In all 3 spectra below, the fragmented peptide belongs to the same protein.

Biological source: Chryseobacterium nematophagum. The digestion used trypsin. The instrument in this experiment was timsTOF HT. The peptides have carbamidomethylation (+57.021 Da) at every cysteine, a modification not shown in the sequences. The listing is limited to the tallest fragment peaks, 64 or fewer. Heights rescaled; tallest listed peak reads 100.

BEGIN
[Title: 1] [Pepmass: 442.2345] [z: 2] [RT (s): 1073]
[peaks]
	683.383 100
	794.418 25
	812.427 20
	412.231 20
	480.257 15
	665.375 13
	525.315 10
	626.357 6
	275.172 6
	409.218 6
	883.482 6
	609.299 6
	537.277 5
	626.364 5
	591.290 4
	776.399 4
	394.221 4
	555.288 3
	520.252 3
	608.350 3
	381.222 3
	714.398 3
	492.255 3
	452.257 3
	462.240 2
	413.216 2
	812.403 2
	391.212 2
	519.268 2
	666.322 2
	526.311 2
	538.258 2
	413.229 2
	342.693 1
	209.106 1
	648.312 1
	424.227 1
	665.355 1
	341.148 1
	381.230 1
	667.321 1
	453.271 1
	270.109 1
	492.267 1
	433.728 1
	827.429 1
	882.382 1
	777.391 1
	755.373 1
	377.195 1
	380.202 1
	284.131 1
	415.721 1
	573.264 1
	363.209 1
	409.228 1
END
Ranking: {"AEGTIHAGK": 0.98}
Peak assignments: 275.17 is y3; 412.23 is y4; 525.32 is y5; 626.36 is y6; 683.38 is y7; 812.43 is y8; 609.30 is b6; 394.22 is y4-H2O; 608.35 is y6-H2O; 665.38 is y7-H2O; 794.42 is y8-H2O; 341.15 is b4-H2O; 591.29 is b6-H2O; 409.22 is internal-GTIH

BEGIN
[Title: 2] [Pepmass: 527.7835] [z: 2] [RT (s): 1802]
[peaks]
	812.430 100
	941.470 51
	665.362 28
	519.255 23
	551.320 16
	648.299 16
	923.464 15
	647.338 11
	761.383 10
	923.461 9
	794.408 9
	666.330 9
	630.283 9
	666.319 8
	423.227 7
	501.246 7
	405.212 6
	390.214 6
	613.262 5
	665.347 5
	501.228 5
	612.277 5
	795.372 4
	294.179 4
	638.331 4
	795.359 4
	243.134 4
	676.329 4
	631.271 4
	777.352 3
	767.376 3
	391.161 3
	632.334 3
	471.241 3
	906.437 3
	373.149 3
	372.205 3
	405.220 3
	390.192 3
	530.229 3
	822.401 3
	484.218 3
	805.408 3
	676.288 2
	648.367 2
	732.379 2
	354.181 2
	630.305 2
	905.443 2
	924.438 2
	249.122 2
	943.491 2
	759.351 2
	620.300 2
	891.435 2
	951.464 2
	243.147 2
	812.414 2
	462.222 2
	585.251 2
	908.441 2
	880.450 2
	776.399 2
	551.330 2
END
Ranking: {"IEFNKEFK": 0.99}
Peak assignments: 294.18 is y2; 423.23 is y3; 551.32 is y4; 665.36 is y5; 812.43 is y6; 941.47 is y7; 471.24 is y7²⁺; 243.13 is b2; 632.33 is b5; 761.38 is b6; 908.44 is b7; 405.21 is y3-H2O; 794.41 is y6-H2O; 923.46 is y7-H2O; 924.44 is y7-NH3; 891.44 is b7-NH3; 880.45 is a7; 243.15 is internal-NK; 373.15 is internal-EFN-H2O; 390.21 is internal-FNK; 391.16 is internal-EFN; 519.26 is internal-EFNK

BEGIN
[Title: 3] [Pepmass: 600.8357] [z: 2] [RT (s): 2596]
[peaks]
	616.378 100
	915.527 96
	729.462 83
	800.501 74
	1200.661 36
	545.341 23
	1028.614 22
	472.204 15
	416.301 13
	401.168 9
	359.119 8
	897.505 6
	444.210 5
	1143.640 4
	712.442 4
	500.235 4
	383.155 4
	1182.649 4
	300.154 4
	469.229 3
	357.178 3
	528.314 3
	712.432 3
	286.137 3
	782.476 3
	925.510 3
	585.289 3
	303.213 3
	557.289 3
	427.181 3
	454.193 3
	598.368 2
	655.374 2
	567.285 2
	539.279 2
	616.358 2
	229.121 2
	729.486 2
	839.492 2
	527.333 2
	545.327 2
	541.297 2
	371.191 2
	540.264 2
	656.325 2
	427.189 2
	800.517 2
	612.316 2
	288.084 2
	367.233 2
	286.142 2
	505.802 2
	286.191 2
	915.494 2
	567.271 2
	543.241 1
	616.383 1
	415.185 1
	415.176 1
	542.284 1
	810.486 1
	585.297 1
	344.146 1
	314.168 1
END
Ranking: {"GDIDALAELKR": 0.99}
Peak assignments: 303.21 is y2; 416.30 is y3; 545.34 is y4; 616.38 is y5; 729.46 is y6; 800.50 is y7; 915.53 is y8; 1028.61 is y9; 1143.64 is y10; 286.14 is b3; 401.17 is b4; 472.20 is b5; 585.29 is b6; 656.33 is b7; 286.19 is y2-NH3; 527.33 is y4-H2O; 528.31 is y4-NH3; 598.37 is y5-H2O; 712.43 is y6-NH3; 505.80 is y9-H2O²⁺; 383.16 is b4-H2O; 454.19 is b5-H2O; 444.21 is a5; 1200.66 is p; 229.12 is internal-DI; 300.15 is internal-IDA; 344.15 is internal-DID; 371.19 is internal-DALA; 415.19 is internal-DIDA

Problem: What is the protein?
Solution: Small ribosomal subunit protein bS1 (D1631_12990, A0A3M7L991).

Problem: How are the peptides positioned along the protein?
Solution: AEGTIHAGK (480-488), IEFNKEFK (534-541), GDIDALAELKR (579-589).

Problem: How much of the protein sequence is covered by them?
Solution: The protein has 595 residues and they cover 28 of them (5%).